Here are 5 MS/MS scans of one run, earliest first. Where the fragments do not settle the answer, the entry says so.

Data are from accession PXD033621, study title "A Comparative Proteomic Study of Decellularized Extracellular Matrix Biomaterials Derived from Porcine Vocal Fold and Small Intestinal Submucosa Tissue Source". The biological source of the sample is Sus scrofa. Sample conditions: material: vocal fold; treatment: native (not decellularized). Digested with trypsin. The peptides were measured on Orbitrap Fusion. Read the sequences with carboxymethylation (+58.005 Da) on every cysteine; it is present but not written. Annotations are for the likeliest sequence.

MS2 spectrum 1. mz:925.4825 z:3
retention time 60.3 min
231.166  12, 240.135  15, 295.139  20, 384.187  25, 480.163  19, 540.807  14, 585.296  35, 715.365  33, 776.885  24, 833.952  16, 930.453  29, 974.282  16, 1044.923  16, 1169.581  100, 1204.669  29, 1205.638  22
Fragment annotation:
715.365 y7
930.453 y10
1169.581 y13
585.296 y13^2
776.885 y18^2
1204.669 b15-H2O
240.135 int(AAP)
384.187 int(PGSAA)
Proposed sequence: LASVPSGGAVAVAAAPGSAAPAAGSAPAAAEEK
Match confidence: 60%

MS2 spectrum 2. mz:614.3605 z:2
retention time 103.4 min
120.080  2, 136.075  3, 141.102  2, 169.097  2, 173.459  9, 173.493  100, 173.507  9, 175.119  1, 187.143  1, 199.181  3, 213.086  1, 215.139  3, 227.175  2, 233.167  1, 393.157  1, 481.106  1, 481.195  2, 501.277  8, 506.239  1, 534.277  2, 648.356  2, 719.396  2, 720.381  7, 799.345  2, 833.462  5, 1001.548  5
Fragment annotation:
175.119 y1
393.157 y3
506.239 y4
720.381 y6
833.462 y7
1001.548 y9
501.277 y9^2
227.175 b2
199.181 a2
Proposed sequence: LLPAITILGCR
Match confidence: 99%
Modifications: only the fixed ones | Error: +0.6 ppm | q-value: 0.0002

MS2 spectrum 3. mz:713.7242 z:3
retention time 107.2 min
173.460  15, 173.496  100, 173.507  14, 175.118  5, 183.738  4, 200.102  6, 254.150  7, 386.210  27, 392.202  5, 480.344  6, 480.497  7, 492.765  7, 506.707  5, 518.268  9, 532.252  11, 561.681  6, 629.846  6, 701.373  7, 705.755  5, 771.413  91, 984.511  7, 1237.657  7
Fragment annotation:
175.118 y1
518.268 y5
771.413 y8
386.210 y8^2
200.102 b2
532.252 b5
984.511 b9
1237.657 b12-H2O
254.150 int(PGV)
Proposed sequence: AQFGQPEILLGTIPGVGGTQR
Match confidence: 90%
Modifications: none | Error: +1.1 ppm | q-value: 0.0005

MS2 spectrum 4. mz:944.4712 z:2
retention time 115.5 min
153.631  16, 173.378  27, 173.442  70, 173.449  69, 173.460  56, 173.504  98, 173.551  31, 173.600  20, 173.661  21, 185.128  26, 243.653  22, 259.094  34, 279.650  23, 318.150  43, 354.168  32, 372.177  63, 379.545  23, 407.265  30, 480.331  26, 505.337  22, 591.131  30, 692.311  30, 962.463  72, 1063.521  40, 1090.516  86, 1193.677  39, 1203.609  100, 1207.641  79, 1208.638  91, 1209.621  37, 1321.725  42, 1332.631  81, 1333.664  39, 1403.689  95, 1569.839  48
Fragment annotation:
962.463 y8
1090.516 y9
1203.609 y10
1332.631 y11
1403.689 y12
259.094 b2
372.177 b3
354.168 b3-H2O
Proposed sequence: EELIAELQDCEGLIVR
Match confidence: 90%
Modifications: only the fixed ones | Error: -0.9 ppm | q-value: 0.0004

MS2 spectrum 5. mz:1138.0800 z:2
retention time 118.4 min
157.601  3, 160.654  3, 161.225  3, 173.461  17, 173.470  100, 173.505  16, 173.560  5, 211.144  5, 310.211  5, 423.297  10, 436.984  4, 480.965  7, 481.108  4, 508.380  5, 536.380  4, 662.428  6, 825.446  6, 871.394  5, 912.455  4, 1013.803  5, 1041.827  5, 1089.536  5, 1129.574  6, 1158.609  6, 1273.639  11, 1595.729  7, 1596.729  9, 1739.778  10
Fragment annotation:
912.455 y7
1595.729 y13
1739.778 y15
310.211 b3
423.297 b4
536.380 b5
662.428 b7-H2O
1129.574 precursor-NH3^2
1596.729 y13 isotope
Proposed sequence: VPLILGSPDDVQEYLTCVQK
Match confidence: 90%
Modifications: only the fixed ones | Error: +0.0 ppm | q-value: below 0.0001